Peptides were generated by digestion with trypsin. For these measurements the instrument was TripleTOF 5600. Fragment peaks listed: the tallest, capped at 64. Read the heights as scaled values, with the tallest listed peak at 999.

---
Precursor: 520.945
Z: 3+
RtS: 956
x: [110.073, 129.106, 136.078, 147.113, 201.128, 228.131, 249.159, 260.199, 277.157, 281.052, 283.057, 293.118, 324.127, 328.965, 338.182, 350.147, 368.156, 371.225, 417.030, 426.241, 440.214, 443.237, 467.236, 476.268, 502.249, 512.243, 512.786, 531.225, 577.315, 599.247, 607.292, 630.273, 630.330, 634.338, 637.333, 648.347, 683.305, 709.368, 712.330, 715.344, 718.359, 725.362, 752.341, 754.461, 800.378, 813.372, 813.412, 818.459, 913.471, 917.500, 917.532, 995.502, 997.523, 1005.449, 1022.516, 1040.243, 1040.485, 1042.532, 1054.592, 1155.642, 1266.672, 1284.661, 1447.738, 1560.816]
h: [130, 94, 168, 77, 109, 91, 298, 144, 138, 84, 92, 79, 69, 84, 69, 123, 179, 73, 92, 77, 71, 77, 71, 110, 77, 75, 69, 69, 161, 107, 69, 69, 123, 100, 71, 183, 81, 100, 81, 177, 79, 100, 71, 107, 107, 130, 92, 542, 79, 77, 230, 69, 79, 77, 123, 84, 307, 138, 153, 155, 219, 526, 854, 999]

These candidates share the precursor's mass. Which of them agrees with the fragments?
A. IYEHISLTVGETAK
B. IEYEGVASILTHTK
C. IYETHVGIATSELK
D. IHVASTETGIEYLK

Candidate C.

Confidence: confident, 99%
Peak labels: immonium H = 110.07 | immonium Y = 136.08 | y1 = 147.11 | a2 = 249.16 | y2 = 260.20 | b2 = 277.16 | THV internal = 338.18 | ETH-H2O internal = 350.15 | ETH internal = 368.16 | y3-H2O = 371.23 | y4 = 476.27 | y5 = 577.32 | y12-NH3^2+ = 634.34 | y6 = 648.35 | b6-H2O = 725.36 | b7 = 800.38 | y8 = 818.46 | b8 = 913.47 | y9 = 917.53 | y10 = 1054.59 | y11 = 1155.64 | y12-H2O = 1266.67 | y12 = 1284.66 | y13 = 1447.74 | precursor = 1560.82